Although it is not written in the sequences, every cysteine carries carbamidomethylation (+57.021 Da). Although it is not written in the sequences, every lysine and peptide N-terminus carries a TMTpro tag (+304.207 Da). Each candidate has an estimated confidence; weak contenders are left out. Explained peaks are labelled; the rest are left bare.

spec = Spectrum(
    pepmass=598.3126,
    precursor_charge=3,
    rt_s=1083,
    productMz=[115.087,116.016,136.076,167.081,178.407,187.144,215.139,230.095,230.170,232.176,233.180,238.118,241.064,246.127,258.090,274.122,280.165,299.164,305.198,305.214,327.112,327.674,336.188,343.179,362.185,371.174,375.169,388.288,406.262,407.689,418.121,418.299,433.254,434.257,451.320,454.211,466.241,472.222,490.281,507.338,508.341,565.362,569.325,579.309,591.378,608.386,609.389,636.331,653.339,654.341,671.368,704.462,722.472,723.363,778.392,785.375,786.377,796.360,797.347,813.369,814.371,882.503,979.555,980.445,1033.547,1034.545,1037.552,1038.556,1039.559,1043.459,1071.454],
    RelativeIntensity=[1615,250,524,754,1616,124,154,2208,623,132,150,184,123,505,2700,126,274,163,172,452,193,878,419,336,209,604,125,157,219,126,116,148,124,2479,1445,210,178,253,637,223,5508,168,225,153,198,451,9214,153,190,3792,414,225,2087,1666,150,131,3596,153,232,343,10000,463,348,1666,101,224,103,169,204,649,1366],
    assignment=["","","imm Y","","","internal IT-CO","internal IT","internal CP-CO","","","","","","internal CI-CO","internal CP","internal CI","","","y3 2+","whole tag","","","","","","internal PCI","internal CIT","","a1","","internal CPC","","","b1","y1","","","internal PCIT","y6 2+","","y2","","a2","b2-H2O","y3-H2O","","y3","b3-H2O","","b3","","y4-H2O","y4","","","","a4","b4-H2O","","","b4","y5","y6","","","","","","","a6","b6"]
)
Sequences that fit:
#1 EYGCPCITGK	very high, 99%
Modified residues: only the fixed ones
Chemical formula: C65[13C]14H127N15[15N]4O23S2
Calculated mass: 1791.9145 Da
Precursor mass error: +0.8 ppm
Bonds covered: 8 of 9
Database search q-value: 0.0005
Source protein: Elongation factor G, mitochondrial (GFM1, Q96RP9)
Measured neutral mass: 1791.916 Da

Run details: This sample is of Homo sapiens origin. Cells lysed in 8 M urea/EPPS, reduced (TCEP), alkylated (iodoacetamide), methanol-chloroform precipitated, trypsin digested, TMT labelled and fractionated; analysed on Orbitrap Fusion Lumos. Peptides were produced with trypsin as the protease. Peptides were fragmented with HCD and the spectra were recorded on Orbitrap Fusion Lumos.